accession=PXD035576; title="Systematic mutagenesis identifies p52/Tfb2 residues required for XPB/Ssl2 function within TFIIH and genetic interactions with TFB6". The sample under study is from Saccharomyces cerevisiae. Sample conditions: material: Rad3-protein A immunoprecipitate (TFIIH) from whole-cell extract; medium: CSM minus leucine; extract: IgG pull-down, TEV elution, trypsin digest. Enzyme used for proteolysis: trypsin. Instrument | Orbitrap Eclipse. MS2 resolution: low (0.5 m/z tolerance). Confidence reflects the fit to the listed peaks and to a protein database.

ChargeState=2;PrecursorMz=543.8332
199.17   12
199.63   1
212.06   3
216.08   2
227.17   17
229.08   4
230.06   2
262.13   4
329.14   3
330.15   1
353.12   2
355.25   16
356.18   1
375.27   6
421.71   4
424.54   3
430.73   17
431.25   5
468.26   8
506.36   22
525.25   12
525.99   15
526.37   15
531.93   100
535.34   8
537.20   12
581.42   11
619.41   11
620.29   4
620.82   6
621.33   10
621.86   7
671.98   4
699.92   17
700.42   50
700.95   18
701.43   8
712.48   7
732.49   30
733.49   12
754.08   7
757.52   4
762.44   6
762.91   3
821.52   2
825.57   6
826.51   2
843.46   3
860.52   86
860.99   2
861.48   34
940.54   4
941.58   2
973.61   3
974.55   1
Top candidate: IIQILMLDK, 99%
Mods: none | Molecular formula: C50H91N11O13S | Monoisotopic mass: 1085.6519 Da | Precursor error: -0.0 ppm | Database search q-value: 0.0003 | Source protein: Putative ATP-dependent RNA helicase ECM32 (ECM32, P32644) | Residues: 958-966 | Organism: Saccharomyces cerevisiae | Stretches of unproven order: none
Labelled peaks:
199.17   12 a2
199.63   1 none
212.06   3 none
216.08   2 none
227.17   17 b2
229.08   4 none
230.06   2 none
262.13   4 y2
329.14   3 none
330.15   1 none
353.12   2 none
355.25   16 b3
356.18   1 b3 13C
375.27   6 y3
421.71   4 none
424.54   3 none
430.73   17 y7++
431.25   5 none
468.26   8 b4
506.36   22 y4
525.25   12 none
525.99   15 none
526.37   15 none
531.93   100 none
535.34   8 none
537.20   12 none
581.42   11 b5
619.41   11 y5
620.29   4 y5 13C
620.82   6 none
621.33   10 none
621.86   7 none
671.98   4 none
699.92   17 none
700.42   50 none
700.95   18 none
701.43   8 none
712.48   7 b6
732.49   30 y6
733.49   12 y6 13C
754.08   7 none
757.52   4 none
762.44   6 none
762.91   3 none
821.52   2 none
825.57   6 b7
826.51   2 b7 13C
843.46   3 y7-NH3
860.52   86 y7
860.99   2 none
861.48   34 none
940.54   4 b8
941.58   2 b8 13C
973.61   3 y8
974.55   1 y8 13C